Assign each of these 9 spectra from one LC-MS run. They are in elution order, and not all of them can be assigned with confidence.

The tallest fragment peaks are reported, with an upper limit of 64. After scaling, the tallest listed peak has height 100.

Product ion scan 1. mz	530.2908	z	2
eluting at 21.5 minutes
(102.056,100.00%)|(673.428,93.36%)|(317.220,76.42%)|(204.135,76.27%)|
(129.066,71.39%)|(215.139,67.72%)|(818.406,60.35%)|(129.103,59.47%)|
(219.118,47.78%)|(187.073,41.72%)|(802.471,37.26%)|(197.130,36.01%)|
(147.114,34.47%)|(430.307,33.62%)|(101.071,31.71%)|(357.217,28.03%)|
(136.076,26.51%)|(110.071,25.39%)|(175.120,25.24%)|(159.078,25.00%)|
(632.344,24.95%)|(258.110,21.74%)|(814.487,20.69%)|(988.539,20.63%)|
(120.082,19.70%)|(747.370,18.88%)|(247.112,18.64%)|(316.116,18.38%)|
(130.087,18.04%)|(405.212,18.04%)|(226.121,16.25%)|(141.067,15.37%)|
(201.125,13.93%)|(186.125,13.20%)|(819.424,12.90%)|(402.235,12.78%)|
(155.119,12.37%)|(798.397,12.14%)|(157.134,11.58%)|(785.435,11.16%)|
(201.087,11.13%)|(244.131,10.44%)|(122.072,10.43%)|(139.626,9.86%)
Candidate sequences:
#1 AGEEGSVIIGK, probability 99%
Calculated monoisotopic mass: 1058.5608 Da; Cleavages seen: 8 of 10; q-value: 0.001; Protein match: Heat shock protein 60, mitochondrial (HSP60, P19882)
Matched peaks:
ion	m/z
y1	147.114
y2	204.135
y3	317.220
y4	430.307
y7	673.428
y8	802.471
y10	988.539
b2	129.066
b3	258.110
y1-H2O	129.103
y1-NH3	130.087
y2-H2O	186.125
a2	101.071
internal-GSV-H2O	226.121
internal-GSV	244.131
internal-GEE	316.116
internal-GSVI	357.217
Imm-E	102.056

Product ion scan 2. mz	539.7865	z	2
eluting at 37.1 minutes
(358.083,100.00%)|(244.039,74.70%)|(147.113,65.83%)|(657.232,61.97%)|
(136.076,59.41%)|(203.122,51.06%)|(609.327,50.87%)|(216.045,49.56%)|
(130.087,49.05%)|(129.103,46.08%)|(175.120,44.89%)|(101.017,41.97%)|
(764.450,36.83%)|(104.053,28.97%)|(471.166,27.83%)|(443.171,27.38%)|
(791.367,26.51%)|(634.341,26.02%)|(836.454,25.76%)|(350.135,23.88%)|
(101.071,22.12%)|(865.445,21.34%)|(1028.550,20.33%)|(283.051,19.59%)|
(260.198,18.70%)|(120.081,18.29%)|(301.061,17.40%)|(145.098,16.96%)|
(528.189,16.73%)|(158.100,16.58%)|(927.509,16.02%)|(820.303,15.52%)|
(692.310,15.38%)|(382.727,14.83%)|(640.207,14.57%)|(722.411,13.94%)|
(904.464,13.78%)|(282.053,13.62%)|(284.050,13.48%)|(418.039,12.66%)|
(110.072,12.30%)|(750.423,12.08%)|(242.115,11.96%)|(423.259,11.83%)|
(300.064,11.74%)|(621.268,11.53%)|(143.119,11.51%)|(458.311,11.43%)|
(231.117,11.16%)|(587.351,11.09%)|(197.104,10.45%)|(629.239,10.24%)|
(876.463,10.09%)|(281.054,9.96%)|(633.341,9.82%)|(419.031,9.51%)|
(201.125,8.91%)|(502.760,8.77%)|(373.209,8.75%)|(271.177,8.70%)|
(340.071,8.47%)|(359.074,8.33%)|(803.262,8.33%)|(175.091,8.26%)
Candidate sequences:
#1 GRDYEAVIR, probability 99%
Calculated monoisotopic mass: 1077.5567 Da; Cleavages seen: 7 of 8; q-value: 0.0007
Matched peaks:
ion	m/z
y1	175.120
y4	458.311
y5	587.351
y6	750.423
y7	865.445
b5	621.268
b6	692.310
b7	791.367
b8	904.464
y2-NH3	271.177
y8-NH3++	502.760
b2-NH3	197.104
a8	876.463
Imm-Y	136.076

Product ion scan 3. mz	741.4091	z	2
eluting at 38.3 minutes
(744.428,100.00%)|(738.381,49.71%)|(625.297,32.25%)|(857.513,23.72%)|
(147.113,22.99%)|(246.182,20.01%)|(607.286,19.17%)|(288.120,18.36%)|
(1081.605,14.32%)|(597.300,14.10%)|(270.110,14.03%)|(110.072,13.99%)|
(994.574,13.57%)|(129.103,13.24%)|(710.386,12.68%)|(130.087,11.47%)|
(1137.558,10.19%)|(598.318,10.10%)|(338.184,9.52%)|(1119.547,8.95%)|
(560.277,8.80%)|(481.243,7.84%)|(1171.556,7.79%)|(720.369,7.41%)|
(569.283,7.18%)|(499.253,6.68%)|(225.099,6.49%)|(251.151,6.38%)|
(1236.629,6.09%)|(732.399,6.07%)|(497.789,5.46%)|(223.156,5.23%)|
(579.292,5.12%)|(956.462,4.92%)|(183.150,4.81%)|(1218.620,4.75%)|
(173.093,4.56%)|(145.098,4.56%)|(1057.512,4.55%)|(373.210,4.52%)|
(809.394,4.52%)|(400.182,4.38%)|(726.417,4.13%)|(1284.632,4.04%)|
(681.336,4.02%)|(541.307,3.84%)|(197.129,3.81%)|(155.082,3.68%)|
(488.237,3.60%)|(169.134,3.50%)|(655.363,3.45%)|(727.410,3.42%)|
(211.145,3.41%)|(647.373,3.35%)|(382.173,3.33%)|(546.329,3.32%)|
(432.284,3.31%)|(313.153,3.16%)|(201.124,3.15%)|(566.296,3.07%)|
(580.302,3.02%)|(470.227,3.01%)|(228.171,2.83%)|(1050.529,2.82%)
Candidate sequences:
#1 ATDLSHIPTNSVVK, probability 99%
Calculated monoisotopic mass: 1480.7886 Da; Cleavages seen: 12 of 13; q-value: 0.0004; Protein match: Malate dehydrogenase, mitochondrial (MDH1, P17505)
Matched peaks:
ion	m/z
y1	147.113
y2	246.182
y4	432.284
y5	546.329
y6	647.373
y7	744.428
y8	857.513
y9	994.574
y9++	497.789
y10	1081.605
y10++	541.307
y12++	655.363
b2	173.093
b3	288.120
b5	488.237
b6	625.297
b7	738.381
b10	1050.529
b11	1137.558
b11++	569.283
b12	1236.629
y1-H2O	129.103
y1-NH3	130.087
y2-H2O	228.171
y7-H2O	726.417
b2-H2O	155.082
b3-H2O	270.110
b5-H2O	470.227
b6-H2O	607.286
b7-H2O	720.369
b11-H2O	1119.547
b11-H2O++	560.277
b12-H2O	1218.620
a2	145.098
a6	597.300
a7	710.386
precursor-H2O++	732.399
internal-IP-CO	183.150
internal-LS	201.124
internal-IP	211.145
internal-HI-CO	223.156
internal-SH	225.099
internal-HI	251.151
internal-PTN	313.153
internal-LSH	338.184
internal-PTNS	400.182
internal-PTNSV	499.253
internal-PTNSVV	598.318
Imm-H	110.072

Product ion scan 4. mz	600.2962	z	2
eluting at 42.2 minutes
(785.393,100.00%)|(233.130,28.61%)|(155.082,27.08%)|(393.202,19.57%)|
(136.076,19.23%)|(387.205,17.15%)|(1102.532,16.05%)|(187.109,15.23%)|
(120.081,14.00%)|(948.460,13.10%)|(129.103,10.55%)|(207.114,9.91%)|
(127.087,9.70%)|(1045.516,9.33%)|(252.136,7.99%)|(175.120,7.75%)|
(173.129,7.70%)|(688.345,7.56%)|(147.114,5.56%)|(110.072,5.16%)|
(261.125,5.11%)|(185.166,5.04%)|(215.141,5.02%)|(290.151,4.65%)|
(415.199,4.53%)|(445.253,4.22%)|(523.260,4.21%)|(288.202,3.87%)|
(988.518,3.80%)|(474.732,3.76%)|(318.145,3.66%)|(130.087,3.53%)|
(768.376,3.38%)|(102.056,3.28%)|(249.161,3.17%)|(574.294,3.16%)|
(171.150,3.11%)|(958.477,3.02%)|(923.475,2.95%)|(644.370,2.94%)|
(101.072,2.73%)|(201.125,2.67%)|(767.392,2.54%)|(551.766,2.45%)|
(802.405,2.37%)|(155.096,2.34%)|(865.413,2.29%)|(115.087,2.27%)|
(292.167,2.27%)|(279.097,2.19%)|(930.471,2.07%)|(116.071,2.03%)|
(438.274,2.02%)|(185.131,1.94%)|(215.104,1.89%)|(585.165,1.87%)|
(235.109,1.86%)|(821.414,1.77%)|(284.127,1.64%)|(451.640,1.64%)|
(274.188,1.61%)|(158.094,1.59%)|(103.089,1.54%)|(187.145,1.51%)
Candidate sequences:
#1 PGPYPNEQAAR, probability 99%
Calculated monoisotopic mass: 1198.5731 Da; Cleavages seen: 8 of 10; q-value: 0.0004; Protein match: Cytochrome c1, heme protein, mitochondrial (CYT1, P07143)
Matched peaks:
ion	m/z
y1	175.120
y4	445.253
y5	574.294
y6	688.345
y7	785.393
y7++	393.202
y8	948.460
y8++	474.732
y9	1045.516
y9++	523.260
y10	1102.532
y10++	551.766
b2	155.082
b3	252.136
b4	415.199
y1-NH3	158.094
a2	127.087
a4	387.205
internal-PY-CO	233.130
internal-PY	261.125
internal-GPY	318.145
Imm-Q	101.072
Imm-E	102.056
Imm-Y	136.076

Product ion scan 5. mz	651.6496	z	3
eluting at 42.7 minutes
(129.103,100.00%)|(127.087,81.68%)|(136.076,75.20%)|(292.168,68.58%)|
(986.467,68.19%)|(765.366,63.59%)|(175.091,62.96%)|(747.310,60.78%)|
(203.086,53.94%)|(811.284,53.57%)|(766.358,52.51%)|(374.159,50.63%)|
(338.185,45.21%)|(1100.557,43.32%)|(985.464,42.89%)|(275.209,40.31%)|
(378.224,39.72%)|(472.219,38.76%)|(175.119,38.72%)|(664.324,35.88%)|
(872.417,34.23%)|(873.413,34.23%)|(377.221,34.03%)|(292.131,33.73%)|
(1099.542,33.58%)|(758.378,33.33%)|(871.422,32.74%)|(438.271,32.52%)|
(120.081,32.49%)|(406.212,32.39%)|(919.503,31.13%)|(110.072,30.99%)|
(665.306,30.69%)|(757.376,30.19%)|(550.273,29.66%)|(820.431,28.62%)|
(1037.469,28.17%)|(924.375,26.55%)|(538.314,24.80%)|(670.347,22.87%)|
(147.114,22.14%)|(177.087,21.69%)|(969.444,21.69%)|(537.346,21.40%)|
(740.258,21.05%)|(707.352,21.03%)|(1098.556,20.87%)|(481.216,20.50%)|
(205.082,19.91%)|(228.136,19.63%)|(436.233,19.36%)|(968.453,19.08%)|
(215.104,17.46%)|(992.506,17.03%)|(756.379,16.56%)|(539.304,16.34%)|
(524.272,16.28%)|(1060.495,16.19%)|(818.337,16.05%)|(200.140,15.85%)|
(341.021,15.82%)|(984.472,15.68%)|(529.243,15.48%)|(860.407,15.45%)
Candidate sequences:
#1 HEHLN[+0.9840]DITNLTNNFGGR, probability 80%
#2 none of these, probability 20%
Matched peaks:
ion	m/z
y1	175.119
y4	436.233
y5	550.273
y6	664.324
y7	765.366
y9	992.506
b6	747.310
b6++	374.159
b7	860.407
b8++	481.216
b8-H2O++	472.219
b9-H2O++	529.243
Imm-H	110.072
Imm-F	120.081

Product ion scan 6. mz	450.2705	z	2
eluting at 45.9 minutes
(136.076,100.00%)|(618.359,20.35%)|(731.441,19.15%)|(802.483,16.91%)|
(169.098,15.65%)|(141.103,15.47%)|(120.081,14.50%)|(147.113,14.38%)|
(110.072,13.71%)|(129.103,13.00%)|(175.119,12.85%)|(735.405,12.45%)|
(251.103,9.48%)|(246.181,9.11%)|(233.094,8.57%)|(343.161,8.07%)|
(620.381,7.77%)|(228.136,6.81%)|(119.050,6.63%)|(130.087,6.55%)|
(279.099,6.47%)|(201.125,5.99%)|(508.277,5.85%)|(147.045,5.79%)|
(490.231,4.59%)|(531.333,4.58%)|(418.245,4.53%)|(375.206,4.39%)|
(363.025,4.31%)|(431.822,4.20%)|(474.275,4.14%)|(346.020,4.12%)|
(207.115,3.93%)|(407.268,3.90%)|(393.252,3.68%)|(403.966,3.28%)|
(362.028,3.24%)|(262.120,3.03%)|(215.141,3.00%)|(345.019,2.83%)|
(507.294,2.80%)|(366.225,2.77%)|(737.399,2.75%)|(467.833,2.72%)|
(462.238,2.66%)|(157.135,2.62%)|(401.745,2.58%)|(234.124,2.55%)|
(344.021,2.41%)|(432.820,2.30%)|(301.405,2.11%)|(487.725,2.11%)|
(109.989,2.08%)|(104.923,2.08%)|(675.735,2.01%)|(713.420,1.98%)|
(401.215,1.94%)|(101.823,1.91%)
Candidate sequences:
#1 PALSLKDR, probability 99%
Calculated monoisotopic mass: 898.5236 Da; Cleavages seen: 6 of 7; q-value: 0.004; Protein match: ATP synthase subunit 5, mitochondrial (ATP5, P09457)
Matched peaks:
ion	m/z
y1	175.119
y3	418.245
y4	531.333
y5	618.359
y6	731.441
y6++	366.225
y7	802.483
y7++	401.745
b2	169.098
y3-NH3	401.215
a2	141.103

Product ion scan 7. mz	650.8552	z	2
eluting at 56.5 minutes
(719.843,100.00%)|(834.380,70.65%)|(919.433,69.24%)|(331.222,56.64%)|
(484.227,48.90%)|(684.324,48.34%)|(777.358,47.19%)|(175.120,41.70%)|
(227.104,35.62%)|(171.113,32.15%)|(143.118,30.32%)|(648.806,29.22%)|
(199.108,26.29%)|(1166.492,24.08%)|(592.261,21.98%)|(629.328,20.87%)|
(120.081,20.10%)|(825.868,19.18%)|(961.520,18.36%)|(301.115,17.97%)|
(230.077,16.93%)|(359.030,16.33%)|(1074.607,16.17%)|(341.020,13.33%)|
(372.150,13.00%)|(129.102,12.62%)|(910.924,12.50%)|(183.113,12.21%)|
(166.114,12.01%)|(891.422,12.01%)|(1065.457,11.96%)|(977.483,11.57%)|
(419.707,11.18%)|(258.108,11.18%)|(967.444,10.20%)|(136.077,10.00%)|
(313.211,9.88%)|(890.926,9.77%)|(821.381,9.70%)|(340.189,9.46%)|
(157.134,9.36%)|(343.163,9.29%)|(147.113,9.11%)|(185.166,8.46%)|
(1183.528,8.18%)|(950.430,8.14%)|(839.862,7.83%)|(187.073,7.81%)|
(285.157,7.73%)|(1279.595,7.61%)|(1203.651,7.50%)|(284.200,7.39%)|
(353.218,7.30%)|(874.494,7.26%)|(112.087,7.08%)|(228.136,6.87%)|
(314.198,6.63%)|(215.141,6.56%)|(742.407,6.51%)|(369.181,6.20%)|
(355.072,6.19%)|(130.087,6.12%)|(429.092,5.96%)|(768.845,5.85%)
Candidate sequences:
#1 PELSSLDEVLAK, probability 80%
#2 none of these, probability 20%
Matched peaks:
ion	m/z
y1	147.113
y8	874.494
y9	961.520
y10	1074.607
y11	1203.651
b2	227.104
b3	340.189
y1-H2O	129.102
y1-NH3	130.087
a2	199.108

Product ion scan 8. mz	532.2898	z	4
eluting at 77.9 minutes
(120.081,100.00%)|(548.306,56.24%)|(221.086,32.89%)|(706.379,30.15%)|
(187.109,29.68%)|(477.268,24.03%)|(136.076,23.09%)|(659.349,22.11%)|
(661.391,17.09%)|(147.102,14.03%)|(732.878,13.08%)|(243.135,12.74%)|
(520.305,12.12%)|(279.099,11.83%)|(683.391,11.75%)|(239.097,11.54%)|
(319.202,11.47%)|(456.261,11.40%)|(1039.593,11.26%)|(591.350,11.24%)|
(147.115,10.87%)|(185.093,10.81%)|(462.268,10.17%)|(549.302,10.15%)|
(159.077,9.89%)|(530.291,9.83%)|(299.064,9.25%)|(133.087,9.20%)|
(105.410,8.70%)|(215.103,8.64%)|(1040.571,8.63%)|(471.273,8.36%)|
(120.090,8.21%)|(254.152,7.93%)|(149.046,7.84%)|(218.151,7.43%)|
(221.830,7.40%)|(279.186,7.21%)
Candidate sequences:
#1 RAIDLNKEVYDFLASATAK isolated at M+1, probability 99%
Calculated monoisotopic mass: 2124.1215 Da; Cleavages seen: 10 of 18; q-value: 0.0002; Protein match: Aconitate hydratase, mitochondrial (ACO1, P19414)
Matched peaks:
ion	m/z
y1	147.115
y2	218.151
y3	319.202
y5	477.268
y6	548.306
y7	661.391
b4	456.261
b6	683.391
b9	1039.593
b9++	520.305
b11++	659.349
b12++	732.878
y4-NH3++	187.109
y6-H2O	530.291
internal-AS	159.077
internal-YD	279.099
Imm-F	120.081
Imm-Y	136.076

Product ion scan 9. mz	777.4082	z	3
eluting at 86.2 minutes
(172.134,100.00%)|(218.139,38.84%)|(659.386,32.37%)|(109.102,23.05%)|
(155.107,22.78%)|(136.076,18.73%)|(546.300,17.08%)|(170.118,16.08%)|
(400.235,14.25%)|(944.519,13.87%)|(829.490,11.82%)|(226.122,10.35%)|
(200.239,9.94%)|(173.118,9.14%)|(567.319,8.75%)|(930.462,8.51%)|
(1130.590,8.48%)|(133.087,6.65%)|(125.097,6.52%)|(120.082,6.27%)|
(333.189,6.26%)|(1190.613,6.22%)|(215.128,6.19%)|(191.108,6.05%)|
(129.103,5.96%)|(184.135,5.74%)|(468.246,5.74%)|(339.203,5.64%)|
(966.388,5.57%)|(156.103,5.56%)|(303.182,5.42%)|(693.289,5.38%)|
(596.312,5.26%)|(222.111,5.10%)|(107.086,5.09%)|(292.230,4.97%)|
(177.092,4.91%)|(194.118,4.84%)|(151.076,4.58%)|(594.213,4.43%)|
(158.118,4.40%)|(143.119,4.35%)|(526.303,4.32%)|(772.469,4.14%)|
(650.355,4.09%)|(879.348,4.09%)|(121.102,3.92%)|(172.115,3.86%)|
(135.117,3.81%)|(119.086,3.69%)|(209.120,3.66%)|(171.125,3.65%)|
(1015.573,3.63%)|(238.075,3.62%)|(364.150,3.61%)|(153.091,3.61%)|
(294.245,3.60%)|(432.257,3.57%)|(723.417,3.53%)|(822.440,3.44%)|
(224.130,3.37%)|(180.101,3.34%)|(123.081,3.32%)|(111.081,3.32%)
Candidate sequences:
#1 GVPQIEVTFDIDADGIINVSAR isolated at M+1, probability 90%
Calculated monoisotopic mass: 2328.1961 Da; Cleavages seen: 8 of 21; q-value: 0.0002; Protein match: Import motor subunit, mitochondrial (SSC1, P0CS90)
Matched peaks:
ion	m/z
y3	333.189
y4	432.257
y5	546.300
y6	659.386
y7	772.469
y8	829.490
y9	944.519
y11	1130.590
a2	129.103
internal-PQI	339.203
internal-TFD	364.150
internal-PQIE	468.246
internal-PQIEV	567.319
Imm-F	120.082

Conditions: Sample origin: Saccharomyces cerevisiae. Experimental condition: material: mitochondria; genotype: wild type; method: Orbitrap Exploris 480, DDA positive mode. The peptides come from proteins digested with trypsin. Dissociation method: HCD.